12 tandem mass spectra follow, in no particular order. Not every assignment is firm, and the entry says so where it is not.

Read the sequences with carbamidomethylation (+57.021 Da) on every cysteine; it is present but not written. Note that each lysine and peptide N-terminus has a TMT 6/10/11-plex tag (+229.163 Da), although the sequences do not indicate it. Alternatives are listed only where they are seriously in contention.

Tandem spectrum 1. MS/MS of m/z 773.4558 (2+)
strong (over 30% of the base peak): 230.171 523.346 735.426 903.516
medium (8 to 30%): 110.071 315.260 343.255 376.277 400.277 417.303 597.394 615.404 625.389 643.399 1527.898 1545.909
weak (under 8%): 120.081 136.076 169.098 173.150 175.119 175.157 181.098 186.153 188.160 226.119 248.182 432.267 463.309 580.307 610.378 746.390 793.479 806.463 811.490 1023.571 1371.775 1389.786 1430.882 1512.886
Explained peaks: none made
Proposed peptides: not identified

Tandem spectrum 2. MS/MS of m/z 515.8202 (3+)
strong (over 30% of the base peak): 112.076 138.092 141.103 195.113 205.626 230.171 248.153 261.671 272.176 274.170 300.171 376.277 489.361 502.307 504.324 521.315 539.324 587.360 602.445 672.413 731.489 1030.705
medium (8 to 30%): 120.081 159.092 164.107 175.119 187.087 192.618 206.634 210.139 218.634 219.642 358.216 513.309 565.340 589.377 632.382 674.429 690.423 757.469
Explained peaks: none made
Proposed peptides: not identified

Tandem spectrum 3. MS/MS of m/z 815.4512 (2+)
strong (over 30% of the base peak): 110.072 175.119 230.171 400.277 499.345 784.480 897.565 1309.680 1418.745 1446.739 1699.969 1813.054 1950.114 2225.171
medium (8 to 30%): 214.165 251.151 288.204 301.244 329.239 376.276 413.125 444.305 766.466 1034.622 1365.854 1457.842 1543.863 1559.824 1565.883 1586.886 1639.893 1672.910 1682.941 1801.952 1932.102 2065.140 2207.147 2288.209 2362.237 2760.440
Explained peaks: none made
Proposed peptides: unassigned

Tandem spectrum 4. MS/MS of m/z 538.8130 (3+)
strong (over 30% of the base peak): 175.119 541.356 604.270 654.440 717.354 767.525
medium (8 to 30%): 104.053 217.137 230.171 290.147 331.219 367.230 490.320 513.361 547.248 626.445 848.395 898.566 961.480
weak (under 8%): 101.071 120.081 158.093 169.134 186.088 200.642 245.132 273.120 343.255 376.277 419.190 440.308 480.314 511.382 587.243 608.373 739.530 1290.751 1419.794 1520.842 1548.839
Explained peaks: none made
Proposed peptides: no peptide assigned

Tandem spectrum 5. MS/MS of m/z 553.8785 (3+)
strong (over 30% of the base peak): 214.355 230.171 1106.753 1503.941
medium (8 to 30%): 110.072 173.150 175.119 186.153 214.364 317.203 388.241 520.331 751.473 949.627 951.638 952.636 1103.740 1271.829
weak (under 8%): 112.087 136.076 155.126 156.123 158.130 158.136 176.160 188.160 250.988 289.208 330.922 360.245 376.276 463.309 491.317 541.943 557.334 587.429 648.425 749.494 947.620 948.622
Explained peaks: none made
Proposed peptides: unassigned

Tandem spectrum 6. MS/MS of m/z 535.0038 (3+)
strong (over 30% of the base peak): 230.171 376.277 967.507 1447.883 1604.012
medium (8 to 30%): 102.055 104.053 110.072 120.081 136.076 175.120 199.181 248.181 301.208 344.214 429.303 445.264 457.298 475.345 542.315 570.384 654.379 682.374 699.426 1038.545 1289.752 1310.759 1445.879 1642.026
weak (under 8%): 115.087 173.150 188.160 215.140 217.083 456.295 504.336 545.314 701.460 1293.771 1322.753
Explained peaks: 120.08 is F immonium; 230.17 is tag ion; 301.21 is b1+; 376.28 is y1+; 504.34 is y2+
Proposed peptides:
* AFKFFQK	weak

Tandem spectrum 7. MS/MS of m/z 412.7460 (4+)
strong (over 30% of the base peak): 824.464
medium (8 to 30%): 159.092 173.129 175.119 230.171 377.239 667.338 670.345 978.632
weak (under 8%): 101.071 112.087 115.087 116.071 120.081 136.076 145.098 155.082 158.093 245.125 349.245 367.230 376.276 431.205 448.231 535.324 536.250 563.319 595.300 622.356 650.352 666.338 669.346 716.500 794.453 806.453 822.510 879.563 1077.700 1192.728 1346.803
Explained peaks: none made
Proposed peptides: no reliable match

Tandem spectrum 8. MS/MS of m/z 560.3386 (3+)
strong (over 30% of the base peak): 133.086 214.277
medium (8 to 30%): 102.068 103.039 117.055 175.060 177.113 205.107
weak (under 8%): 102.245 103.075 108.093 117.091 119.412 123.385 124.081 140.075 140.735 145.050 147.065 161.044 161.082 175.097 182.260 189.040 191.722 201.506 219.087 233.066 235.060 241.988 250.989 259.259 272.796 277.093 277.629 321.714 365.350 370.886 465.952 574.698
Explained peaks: none made
Proposed peptides: none found

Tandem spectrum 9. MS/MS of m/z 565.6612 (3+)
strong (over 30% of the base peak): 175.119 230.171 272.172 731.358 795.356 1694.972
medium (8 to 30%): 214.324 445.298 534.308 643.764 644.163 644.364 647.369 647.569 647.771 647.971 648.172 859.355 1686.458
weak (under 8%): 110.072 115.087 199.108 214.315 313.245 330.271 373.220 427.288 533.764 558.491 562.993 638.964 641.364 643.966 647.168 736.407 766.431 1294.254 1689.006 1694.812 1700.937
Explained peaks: none made
Proposed peptides: unknown

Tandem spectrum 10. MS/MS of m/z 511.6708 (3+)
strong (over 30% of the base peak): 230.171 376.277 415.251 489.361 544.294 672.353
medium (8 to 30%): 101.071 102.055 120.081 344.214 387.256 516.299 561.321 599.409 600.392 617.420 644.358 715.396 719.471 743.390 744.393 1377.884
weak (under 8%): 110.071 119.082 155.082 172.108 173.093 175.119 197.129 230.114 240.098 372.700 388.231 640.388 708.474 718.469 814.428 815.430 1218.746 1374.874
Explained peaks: 101.07 is Q immonium; 102.06 is E immonium; 230.17 is tag ion; 344.21 is y4-H2O++; 376.28 is y1+; 489.36 is y2+; 600.39 is LKE internal
Proposed peptides:
* QLKESLK	very weak

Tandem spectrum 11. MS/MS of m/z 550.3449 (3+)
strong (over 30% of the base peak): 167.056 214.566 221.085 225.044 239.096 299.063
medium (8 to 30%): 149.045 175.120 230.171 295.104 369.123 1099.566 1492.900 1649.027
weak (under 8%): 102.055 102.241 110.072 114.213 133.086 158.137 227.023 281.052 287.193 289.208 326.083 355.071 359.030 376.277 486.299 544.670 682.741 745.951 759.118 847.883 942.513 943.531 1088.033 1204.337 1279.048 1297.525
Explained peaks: none made
Proposed peptides: not identified

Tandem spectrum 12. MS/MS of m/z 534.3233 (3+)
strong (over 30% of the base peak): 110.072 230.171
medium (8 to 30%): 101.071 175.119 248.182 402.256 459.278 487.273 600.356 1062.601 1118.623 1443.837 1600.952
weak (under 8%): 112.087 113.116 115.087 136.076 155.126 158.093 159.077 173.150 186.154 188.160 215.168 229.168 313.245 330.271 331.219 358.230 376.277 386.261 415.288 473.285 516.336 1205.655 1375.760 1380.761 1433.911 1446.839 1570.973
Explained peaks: 101.07 is Q immonium; 112.09 is R-NH3 immonium; 230.17 is tag ion; 358.23 is b1+; 376.28 is y1+; 459.28 is a2+; 473.29 is y2-NH3+; 487.27 is b2+; 600.36 is b3+; 1600.95 is prec+
Proposed peptides:
* QELLNQRNK	very weak
* QELLNQKNR	very weak

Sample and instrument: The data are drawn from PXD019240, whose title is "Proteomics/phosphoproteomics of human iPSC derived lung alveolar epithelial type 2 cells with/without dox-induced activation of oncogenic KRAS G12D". Organism(s): Homo sapiens. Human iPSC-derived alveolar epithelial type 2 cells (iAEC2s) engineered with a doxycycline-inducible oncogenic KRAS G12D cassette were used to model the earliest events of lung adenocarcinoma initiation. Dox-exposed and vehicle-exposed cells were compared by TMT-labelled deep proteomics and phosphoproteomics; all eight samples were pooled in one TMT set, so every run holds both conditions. The proteins underwent trypsin digestion. Instrument for these spectra: Q Exactive HF-X. Charge deconvolution was applied to those fragments whose charge was readable.